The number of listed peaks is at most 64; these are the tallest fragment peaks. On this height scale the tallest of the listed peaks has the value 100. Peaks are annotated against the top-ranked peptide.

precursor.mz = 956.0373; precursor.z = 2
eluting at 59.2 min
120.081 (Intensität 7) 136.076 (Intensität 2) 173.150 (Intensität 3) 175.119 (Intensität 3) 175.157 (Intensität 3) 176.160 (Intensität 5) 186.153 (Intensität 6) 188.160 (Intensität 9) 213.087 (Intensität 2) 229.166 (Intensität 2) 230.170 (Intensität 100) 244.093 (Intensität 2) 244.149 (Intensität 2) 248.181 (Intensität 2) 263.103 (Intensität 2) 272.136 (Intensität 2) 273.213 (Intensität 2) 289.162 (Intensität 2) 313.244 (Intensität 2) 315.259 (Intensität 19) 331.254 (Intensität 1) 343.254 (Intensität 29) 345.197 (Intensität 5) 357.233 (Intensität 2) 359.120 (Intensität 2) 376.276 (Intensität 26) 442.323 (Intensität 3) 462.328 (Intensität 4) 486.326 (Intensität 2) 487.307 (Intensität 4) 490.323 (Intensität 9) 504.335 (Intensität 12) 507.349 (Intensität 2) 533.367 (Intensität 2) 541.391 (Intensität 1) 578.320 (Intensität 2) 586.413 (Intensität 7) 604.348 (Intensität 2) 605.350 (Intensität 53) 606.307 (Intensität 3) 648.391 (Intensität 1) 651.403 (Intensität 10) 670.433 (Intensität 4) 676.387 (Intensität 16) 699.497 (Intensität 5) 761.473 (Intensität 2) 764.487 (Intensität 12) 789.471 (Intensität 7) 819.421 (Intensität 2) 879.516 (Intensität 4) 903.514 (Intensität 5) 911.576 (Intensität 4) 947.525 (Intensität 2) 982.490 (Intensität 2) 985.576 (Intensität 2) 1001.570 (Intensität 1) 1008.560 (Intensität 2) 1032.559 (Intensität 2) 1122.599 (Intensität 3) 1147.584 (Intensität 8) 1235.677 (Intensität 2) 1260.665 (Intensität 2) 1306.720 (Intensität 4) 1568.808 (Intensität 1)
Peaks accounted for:
| m/z | ion |
|---|---|
| 120.081 | immonium F |
| 230.170 | tag ion |
| 244.093 | int(NE) |
| 263.103 | int(FD) |
| 315.259 | a1 |
| 343.254 | b1 |
| 359.120 | int(NED) |
| 376.276 | y1 |
| 462.328 | a2 |
| 486.326 | y2-H2O |
| 487.307 | y2-NH3 |
| 490.323 | b2 |
| 504.335 | y2 |
| 605.350 | b3 |
| 648.391 | a4 |
| 651.403 | y3 |
| 676.387 | b4 |
| 761.473 | a5 |
| 764.487 | y4 |
| 789.471 | b5 |
| 879.516 | y5 |
| 903.514 | b6 |
| 947.525 | precursor-NH3++ |
| 1008.560 | y6 |
| 1032.559 | b7 |
| 1122.599 | y7 |
| 1147.584 | b8 |
| 1235.677 | y8 |
| 1260.665 | b9 |
| 1306.720 | y9 |
| 1568.808 | y11 |
Potential peptides:
1) (tmt)-LFDALNEDLFQK(tmt) (confidence 0.99)
Elemental formula: C83[13C]8H141N17[15N]2O25
Theoretical neutral mass: 1910.0555 Da
Precursor mass error: +2.4 ppm
Matched intensity: 79%
Bond coverage: 11 of 11
Protein: Heat shock 70 kDa protein 13 (Hspa13, Q8BM72)
Residues: 369-380
Order taken from the database: none

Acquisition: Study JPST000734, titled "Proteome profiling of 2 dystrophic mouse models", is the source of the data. Taxonomy: Mus musculus. Sample details: strain: C57BL/6 background; material: tibialis anterior muscle; health: mixed: healthy and Duchenne muscular dystrophy models; time: 80 weeks of age; multiplexed genotypes: wild type, mdx, mdx52 (3 mice each); fraction: IEF fraction 21. Proteins were subjected to digestion with trypsin. Tandem mass spectra were obtained on Q Exactive by means of HCD fragmentation.